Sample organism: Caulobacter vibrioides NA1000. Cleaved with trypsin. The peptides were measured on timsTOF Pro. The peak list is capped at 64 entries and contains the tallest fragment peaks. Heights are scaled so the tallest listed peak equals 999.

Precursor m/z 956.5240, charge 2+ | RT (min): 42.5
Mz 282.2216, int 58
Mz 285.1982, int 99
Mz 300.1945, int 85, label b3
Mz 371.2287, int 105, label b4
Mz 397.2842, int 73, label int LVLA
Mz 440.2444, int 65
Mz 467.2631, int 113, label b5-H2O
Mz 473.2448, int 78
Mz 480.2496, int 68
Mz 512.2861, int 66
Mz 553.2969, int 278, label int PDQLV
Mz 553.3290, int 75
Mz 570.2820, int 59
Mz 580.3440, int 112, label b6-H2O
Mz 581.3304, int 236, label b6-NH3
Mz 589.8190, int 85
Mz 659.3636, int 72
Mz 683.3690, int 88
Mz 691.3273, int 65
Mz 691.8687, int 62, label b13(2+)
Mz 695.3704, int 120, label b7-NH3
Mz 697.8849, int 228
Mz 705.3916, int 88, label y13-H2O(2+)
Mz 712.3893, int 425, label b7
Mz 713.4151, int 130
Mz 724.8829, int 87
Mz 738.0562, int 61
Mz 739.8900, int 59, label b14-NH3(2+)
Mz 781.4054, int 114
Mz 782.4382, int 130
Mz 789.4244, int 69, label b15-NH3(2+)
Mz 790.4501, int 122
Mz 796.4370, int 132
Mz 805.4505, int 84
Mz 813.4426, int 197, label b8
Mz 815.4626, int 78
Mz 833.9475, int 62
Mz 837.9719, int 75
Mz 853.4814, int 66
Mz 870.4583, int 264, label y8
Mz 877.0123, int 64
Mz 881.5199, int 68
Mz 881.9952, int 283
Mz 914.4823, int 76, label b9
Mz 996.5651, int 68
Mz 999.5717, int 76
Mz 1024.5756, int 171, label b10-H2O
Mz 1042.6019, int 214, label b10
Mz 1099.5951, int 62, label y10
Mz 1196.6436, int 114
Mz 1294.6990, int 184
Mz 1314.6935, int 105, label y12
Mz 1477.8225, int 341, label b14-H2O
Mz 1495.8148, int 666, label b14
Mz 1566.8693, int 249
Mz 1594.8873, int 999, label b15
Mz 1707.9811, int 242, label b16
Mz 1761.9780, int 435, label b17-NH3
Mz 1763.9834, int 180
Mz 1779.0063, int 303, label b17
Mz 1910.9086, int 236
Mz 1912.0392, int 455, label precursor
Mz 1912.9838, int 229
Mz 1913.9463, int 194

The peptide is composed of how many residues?
Number of residues: 18.

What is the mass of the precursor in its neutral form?
1911.033 Da, the result of (m/z minus 1.00728) times 2.

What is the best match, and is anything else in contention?
- SIVANLNTTKPDQLVLAD: 99%